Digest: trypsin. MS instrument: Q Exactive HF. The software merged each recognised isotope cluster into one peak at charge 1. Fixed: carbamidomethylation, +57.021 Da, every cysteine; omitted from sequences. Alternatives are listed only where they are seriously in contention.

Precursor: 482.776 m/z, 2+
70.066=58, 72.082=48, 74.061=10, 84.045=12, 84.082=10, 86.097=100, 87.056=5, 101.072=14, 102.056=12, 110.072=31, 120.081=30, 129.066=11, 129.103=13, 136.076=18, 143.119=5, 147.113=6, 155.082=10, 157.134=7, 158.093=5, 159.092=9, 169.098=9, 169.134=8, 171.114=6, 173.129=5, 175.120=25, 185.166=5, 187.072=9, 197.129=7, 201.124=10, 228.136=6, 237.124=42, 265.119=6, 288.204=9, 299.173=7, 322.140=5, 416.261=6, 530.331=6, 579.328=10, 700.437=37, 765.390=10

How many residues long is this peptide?
Length: 8 residues.

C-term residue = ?
R, arginine.

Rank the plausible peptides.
{"TYGLLELR": 0.99}

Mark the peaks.
74.06	a1
84.05	immonium E-H2O
86.10	immonium L/I
102.06	immonium E
136.08	immonium Y
143.12	int GL-CO
158.09	y1-NH3
171.11	int GL
175.12	y1
237.12	a2
265.12	b2
288.20	y2
322.14	b3
530.33	y4
700.44	y6

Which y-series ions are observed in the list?
y1, y2, y4 and y6.